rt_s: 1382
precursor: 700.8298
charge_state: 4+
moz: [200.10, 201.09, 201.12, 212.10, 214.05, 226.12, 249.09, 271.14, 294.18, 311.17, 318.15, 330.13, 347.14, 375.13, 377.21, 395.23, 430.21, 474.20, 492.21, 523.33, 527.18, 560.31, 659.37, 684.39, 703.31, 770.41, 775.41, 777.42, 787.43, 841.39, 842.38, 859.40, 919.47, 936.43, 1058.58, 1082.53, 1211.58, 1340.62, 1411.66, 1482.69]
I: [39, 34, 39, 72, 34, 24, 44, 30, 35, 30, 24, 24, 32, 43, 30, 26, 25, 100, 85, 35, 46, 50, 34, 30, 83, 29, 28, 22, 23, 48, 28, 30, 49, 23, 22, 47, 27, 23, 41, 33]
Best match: TM[+15.9949]GSVPNVGLM[+15.9949]AQAAEEYGSHDKTFK (confident)
Formula: C119H186N32O42S2
Monoisotopic mass: 2799.2844 Da
Backbone bonds with an ion: 15 of 25
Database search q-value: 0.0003
Protein match: Isocitrate dehydrogenase [NADP] (idh, A0A0K2G8E9)
Species: Nitrospira moscoviensis
Interpreted peaks:
  200.10 internal AQ
  201.09 internal AE
  212.10 internal PN
  249.09 b2
  271.14 internal NVG
  294.18 y2
  311.17 internal VPN
  318.15 internal GLM[+15.9949]
  330.13 internal AEE
  347.14 internal M[+15.9949]AQ
  375.13 b4-H2O
  395.23 y3
  474.20 b5-H2O
  492.21 b5
  523.33 y4
  703.31 b7
  775.41 y6
  841.39 y15^2+
  842.38 b9-NH3
  859.40 b9
  919.47 y8
  1082.53 y9
  1211.58 y10
  1340.62 y11
  1411.66 y12
  1482.69 y13

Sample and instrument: The biological source of the sample is Nitrospira moscoviensis. Sample conditions: strain: M-1; genome: NZ_CP011801.1; material: cells; medium: NOB mineral salts medium with nitrite; setting: membrane bioreactor, steady state; extract: membrane protein fraction (DDM solubilised). Protease: trypsin. The instrument used was Q Exactive.